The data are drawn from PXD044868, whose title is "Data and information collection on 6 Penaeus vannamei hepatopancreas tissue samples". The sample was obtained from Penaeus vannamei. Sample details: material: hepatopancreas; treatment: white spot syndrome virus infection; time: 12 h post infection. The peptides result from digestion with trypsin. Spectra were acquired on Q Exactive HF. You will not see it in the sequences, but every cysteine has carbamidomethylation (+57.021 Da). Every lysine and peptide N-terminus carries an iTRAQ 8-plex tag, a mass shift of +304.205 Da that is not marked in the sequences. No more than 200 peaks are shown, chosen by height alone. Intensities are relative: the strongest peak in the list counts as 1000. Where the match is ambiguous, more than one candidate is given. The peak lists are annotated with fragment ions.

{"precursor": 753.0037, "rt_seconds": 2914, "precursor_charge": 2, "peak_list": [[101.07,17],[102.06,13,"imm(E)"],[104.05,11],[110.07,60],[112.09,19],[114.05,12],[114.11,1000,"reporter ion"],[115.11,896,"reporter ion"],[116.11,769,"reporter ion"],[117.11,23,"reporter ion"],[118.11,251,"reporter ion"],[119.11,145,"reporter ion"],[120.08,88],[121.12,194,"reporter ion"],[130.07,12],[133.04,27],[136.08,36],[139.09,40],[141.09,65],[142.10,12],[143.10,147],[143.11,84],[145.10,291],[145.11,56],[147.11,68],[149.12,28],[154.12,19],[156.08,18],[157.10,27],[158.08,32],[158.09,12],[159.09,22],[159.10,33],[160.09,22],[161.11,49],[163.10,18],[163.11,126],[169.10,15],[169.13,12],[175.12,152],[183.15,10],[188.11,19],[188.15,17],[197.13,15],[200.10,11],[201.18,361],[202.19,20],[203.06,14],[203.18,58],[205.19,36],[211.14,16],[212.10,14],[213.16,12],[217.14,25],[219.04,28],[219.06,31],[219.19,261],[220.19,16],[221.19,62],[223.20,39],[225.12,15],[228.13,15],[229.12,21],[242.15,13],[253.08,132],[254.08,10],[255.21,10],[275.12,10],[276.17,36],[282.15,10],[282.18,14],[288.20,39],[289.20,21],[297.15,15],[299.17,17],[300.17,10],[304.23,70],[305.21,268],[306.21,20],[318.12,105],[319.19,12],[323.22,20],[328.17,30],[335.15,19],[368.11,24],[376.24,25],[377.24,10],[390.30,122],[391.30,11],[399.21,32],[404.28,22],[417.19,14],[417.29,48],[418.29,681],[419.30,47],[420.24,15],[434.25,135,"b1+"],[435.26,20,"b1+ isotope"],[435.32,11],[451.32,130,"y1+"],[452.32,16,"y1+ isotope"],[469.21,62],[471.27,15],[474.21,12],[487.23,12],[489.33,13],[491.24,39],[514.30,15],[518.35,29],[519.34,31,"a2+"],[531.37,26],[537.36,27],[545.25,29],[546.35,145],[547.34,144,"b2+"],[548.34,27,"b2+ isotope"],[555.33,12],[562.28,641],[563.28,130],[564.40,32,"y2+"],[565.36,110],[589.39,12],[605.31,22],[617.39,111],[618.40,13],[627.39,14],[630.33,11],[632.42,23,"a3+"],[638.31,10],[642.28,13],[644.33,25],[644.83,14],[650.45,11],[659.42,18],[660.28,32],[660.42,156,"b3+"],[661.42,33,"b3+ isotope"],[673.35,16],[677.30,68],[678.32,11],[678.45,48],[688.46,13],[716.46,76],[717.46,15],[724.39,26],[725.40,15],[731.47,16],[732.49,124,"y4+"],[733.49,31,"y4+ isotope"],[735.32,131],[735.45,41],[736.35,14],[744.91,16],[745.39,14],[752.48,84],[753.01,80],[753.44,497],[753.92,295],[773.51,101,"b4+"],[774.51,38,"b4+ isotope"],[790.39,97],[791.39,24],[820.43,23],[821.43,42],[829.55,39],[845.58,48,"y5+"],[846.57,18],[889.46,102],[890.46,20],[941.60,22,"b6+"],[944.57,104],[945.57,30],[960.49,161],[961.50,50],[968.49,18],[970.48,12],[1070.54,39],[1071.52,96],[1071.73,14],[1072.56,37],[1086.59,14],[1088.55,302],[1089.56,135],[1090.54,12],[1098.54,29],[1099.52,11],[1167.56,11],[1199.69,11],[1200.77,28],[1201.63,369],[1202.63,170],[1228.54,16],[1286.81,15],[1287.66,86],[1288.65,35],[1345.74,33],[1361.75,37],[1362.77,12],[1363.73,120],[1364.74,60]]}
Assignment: ELILPALK
P(correct): 90%
Elemental formula: C57[13C]14H125N15[15N]2O17; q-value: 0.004; From protein: Translational activator GCN1 (C7M84_016804, A0A423SM26); Protein positions: 236-243; Order not fixed by the main ion series: P5-A6